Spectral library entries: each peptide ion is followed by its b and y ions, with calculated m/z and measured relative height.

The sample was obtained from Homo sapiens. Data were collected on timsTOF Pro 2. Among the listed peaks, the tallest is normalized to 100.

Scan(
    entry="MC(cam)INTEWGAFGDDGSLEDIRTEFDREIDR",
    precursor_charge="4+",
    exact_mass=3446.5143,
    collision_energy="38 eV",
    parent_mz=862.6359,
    masses=[1228.5698, 1193.0513, 1119.5171, 1091.0063, 1033.4929, 992.3964, 975.9794, 749.2957, 725.3759, 620.2531, 540.2595, 519.2054, 475.7382, 405.1625, 344.6905, 292.0784],
    heights=[58, 27, 30, 37, 35, 70, 26, 13, 64, 58, 60, 32, 32, 100, 52, 67],
    annotation=["y21++", "y20++", "y19++", "y18++", "y17++", "b8", "y16++", "b6", "y11++", "b5", "y8++", "b4", "y7++", "b3", "y5++", "b2"]
)

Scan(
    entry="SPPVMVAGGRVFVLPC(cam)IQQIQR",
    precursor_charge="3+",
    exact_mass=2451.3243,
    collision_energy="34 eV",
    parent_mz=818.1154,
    masses=[1500.8356, 1410.7926, 1297.7085, 1254.6987, 1198.6401, 1155.6302, 1139.6135, 1134.6271, 1086.1006, 1051.5717, 1042.5463, 1036.5664, 971.0462, 945.4935, 921.5120, 885.9934, 834.4417, 828.9720, 785.4628, 705.9000, 682.3593, 672.3787, 649.3579, 611.3221, 599.8237, 578.3188, 544.3202, 526.2895, 521.7767, 512.2537, 416.2616, 381.2133, 303.1775, 282.1448],
    heights=[26, 52, 11, 11, 50, 59, 27, 98, 46, 37, 88, 88, 47, 11, 34, 27, 38, 38, 14, 52, 34, 58, 92, 86, 54, 64, 100, 58, 90, 94, 36, 12, 59, 59],
    annotation=["y12", "b14", "b13", "y10", "b12", "y9", "b21++", "y20++", "y19++", "b11", "y8", "y18++", "y17++", "y7", "y16++", "y15++", "b16++", "y13++", "y6", "b14++", "b7", "y5", "b13++", "b6", "b12++", "y9++", "y4", "b11++", "y8++", "b5", "y3", "b4", "y2", "b3"]
)

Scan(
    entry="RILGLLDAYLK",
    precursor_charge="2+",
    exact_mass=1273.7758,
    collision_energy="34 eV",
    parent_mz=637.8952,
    masses=[1128.6776, 1015.5935, 852.5302, 781.4930, 666.4661, 553.3820, 494.2973, 260.1969],
    heights=[47, 44, 72, 41, 89, 20, 33, 100],
    annotation=["b10", "b9", "b8", "b7", "b6", "b5", "y4", "y2"]
)

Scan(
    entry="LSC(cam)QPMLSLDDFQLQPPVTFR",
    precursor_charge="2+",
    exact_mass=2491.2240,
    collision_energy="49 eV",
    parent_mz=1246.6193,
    masses=[1662.8486, 1085.6102, 844.4676, 830.3899, 717.3058, 716.4090, 619.3562, 489.2126, 423.2350, 322.1874],
    heights=[10, 11, 40, 11, 51, 100, 29, 47, 23, 32],
    annotation=["y14", "y9", "y7", "b7", "b6", "y6", "y5", "b4", "y3", "y2"]
)

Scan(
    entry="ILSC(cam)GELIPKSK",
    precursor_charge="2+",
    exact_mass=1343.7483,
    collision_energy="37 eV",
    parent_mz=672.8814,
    masses=[1231.6715, 1118.5874, 1031.5554, 871.5247, 814.5033, 685.4607, 660.3021, 459.2926, 362.2398, 314.2074, 234.1448],
    heights=[27, 7, 25, 62, 7, 27, 30, 100, 14, 17, 47],
    annotation=["y11", "y10", "y9", "y8", "y7", "y6", "b6", "y4", "y3", "b3", "y2"]
)

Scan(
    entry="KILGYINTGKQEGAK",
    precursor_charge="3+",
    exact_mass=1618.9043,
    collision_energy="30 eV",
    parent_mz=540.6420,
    masses=[932.4796, 802.4822, 717.3890, 689.8699, 688.4392, 633.3279, 604.8171, 575.3552, 532.2726, 466.7434, 412.2918, 404.2140, 359.1981, 355.2704],
    heights=[21, 45, 26, 94, 55, 100, 23, 66, 92, 21, 62, 43, 51, 98],
    annotation=["y9", "b7", "y7", "y13++", "b6", "y12++", "y11++", "b5", "y5", "y9++", "b4", "y4", "y7++", "b3"]
)